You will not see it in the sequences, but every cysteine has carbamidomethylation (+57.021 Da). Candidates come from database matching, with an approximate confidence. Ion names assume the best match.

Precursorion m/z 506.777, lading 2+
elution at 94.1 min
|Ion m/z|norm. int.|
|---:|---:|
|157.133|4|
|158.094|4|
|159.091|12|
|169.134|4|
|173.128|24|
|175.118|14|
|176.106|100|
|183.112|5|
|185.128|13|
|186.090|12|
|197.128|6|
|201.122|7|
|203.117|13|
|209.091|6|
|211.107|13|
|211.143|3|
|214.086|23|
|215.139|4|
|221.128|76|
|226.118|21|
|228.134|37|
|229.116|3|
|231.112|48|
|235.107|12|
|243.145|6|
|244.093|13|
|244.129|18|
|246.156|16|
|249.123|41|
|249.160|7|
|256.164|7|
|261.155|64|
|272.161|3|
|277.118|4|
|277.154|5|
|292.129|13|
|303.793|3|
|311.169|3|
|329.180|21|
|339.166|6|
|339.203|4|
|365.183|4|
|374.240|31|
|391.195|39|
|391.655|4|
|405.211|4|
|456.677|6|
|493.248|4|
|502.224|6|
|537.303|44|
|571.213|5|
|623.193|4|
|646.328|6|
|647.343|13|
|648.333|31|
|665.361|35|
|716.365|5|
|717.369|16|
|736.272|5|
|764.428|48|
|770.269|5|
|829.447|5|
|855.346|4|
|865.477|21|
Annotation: int TV-CO = 173.128 | int TV-H2O = 183.112 | int TV = 201.122 | a(2) = 221.128 | int VQ = 228.134 | b(2)-H2O = 231.112 | y(2)-H2O = 243.145 | y(2)-NH3 = 244.129 | b(2) = 249.123 | int YL-CO = 249.160 | y(2) = 261.155 | int YL = 277.154 | int QY = 292.129 | int TVQ-H2O = 311.169 | int TVQ = 329.180 | y(3) = 374.240 | int VQY = 391.195 | int QYL = 405.211 | y(4) = 537.303 | y(5)-NH3 = 648.333 | y(5) = 665.361 | y(6) = 764.428 | y(7) = 865.477
Possible sequences: {"FTVQYLNK": "high, 99%"}
Elemental formula: C48H73N11O13 | Calculated monoisotopic mass: 1011.5389 Da | Cleavages seen: 6 of 7 | Observed mass: 1011.539 Da | Order not fixed by the main ion series: N7-K8

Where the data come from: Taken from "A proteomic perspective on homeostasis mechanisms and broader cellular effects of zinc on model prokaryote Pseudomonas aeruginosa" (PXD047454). The material is from Pseudomonas aeruginosa PAO1. Digested with trypsin. Measured on Q Exactive.